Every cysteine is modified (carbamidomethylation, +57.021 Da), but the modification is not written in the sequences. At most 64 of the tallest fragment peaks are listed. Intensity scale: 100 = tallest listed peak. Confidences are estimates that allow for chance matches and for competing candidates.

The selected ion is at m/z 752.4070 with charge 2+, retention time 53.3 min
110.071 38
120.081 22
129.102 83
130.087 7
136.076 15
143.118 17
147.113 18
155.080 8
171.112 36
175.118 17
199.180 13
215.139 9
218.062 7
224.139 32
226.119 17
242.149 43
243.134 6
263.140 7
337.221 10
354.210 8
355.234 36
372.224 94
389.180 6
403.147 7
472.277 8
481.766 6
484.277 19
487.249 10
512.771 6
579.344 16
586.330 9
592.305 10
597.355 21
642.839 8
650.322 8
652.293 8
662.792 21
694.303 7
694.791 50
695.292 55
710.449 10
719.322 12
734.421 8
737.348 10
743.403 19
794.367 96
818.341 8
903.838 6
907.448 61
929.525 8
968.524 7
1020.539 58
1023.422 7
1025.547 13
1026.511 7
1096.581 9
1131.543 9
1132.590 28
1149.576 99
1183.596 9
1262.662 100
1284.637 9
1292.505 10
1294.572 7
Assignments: 147.113 -> y1 | 372.224 -> y3 | 487.249 -> y4 | 650.322 -> y5 | 737.348 -> y6 | 794.367 -> y7 | 907.448 -> y8 | 1020.539 -> y9 | 1149.576 -> y10 | 1262.662 -> y11 | 242.149 -> b2 | 355.234 -> b3 | 484.277 -> b4 | 597.355 -> b5 | 710.449 -> b6 | 1132.590 -> b10 | 129.102 -> y1-H2O | 130.087 -> y1-NH3 | 719.322 -> y6-H2O | 389.180 -> y7-NH3++ | 224.139 -> b2-H2O | 337.221 -> b3-H2O | 579.344 -> b5-H2O | 743.403 -> parent-H2O++ | 143.118 -> internal LG-CO | 171.112 -> internal LG | 215.139 -> internal IE-CO | 226.119 -> internal PQ | 243.134 -> internal IE | 136.076 -> imm. Y
Candidate sequences: {"(+42.01)-AKIELLGSYDPQK": "99%"}
Bond coverage: 10 of 12
Organism: Homo sapiens
Measured neutral mass: 1502.799 Da
Order not fixed by the main ion series: A1-K2, P11-Q12

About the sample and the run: Material from Homo sapiens was analysed. Digestion enzyme: trypsin. Precursors were fragmented using HCD.